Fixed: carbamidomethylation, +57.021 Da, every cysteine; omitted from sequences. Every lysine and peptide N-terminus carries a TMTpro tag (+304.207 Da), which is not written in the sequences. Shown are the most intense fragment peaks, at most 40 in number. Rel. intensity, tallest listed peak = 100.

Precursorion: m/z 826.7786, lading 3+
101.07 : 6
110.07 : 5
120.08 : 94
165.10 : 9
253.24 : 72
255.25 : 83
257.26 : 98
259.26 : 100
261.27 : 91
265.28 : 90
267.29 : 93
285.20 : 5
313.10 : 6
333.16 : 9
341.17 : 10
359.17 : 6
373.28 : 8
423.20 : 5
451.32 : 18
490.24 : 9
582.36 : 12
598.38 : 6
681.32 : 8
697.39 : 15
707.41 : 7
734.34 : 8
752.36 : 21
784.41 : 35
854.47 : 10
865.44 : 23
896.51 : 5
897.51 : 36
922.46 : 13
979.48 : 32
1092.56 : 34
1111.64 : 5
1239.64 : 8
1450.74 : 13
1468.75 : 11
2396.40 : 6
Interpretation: ECSALGGLFQTIISDMK
Probability: 99%
Other candidates: none close
Mods: only the fixed ones
Theoretical neutral mass: 2477.3155 Da
Error: -0.6 ppm
Cleavages seen: 14 of 16
Source protein: Protein MTSS 1 isoform X8 (Mtss1, A0A9J7K083)
Residues: 8-24
Species: Cricetulus griseus
Order taken from the database: E1-S3
Labelled peaks: 120.08 [F immonium] | 451.32 [y1] | 582.36 [y2] | 681.32 [b3] | 697.39 [y3] | 734.34 [b4-H2O] | 752.36 [b4] | 784.41 [y4] | 865.44 [b5] | 897.51 [y5] | 922.46 [b6] | 979.48 [b7] | 1092.56 [b8] | 1111.64 [y7] | 1239.64 [b9] | 1450.74 [b11-H2O] | 1468.75 [b11]

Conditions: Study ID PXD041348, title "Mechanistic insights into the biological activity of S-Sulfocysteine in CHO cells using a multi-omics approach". The sample is from Cricetulus griseus. Sample details: run type: fraction series; strain: CHO-K1 GS; material: cells; extract: tryptic peptides, high pH reversed-phase fraction; fraction: fraction 4. The peptides result from digestion with trypsin. Analysis was carried out on timsTOF Pro.